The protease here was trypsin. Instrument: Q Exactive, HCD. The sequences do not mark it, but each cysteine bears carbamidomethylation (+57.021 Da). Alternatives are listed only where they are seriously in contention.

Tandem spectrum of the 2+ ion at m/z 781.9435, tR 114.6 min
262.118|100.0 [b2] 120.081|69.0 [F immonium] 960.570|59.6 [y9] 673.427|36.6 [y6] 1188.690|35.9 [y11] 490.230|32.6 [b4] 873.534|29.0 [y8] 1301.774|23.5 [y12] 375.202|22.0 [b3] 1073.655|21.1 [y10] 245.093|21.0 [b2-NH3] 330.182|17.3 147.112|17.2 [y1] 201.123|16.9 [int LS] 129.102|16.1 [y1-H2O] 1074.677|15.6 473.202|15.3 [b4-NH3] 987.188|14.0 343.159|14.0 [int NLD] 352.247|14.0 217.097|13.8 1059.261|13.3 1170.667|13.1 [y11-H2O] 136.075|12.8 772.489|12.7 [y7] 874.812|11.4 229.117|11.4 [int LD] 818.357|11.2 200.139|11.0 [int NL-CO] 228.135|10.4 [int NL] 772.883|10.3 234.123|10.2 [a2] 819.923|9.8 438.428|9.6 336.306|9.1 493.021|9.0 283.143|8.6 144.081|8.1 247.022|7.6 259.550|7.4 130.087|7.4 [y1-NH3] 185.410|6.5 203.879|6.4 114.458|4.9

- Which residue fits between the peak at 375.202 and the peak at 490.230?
  The observed gap, 115.028, agrees with the residue mass of aspartate (D), 115.027.

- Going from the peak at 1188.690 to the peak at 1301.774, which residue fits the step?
  The separation is 113.084, consistent with leucine or isoleucine (L/I) at residue mass 113.084.

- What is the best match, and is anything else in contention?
    FNLDLSTVTQALLK (secure, 99%)

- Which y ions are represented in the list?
  y1, y6, y7, y8, y9, y10, y11 and y12.